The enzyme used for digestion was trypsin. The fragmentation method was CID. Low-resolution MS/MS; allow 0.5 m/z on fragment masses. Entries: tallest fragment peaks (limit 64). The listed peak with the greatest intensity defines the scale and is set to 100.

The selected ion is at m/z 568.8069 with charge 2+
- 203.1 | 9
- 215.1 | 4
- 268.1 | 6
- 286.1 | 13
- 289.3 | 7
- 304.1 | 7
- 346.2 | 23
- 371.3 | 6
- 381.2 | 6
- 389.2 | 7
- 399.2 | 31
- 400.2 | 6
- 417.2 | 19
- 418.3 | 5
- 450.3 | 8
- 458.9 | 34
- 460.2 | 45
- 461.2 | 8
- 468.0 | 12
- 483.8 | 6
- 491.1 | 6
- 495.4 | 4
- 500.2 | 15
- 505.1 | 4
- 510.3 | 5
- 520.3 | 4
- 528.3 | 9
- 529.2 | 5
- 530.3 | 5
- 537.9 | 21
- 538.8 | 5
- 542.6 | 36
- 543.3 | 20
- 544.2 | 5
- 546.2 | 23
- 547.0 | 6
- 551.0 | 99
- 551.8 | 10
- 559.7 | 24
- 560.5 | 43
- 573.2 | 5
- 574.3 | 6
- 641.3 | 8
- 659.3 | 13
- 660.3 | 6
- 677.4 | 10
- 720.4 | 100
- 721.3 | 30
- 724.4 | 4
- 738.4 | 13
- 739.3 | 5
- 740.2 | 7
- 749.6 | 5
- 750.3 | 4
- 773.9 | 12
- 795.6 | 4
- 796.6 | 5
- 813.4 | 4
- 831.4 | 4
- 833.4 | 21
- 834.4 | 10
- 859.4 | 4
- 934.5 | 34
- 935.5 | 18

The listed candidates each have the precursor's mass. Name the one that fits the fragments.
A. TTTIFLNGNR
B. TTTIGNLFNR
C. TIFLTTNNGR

TTTIFLNGNR (A). b and y ions matched: 12 for A, 8 for B and 4 for C.

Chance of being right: 99%
Fragment annotation:
* 289.3 = y2
* 346.2 = y3
* 460.2 = y4
* 720.4 = y6
* 833.4 = y7
* 934.5 = y8
* 468.0 = y8^2+
* 203.1 = b2
* 304.1 = b3
* 417.2 = b4
* 677.4 = b6
* 458.9 = y8-H2O^2+
* 286.1 = b3-H2O
* 399.2 = b4-H2O
* 546.2 = b5-H2O
* 659.3 = b6-H2O
* 831.4 = b8-NH3
* 389.2 = a4
* 559.7 = precursor-H2O^2+
* 418.3 = b4 iso1
* 461.2 = y4 iso1
* 660.3 = b6-H2O iso1
* 721.3 = y6 iso1
* 834.4 = y7 iso1
* 935.5 = y8 iso1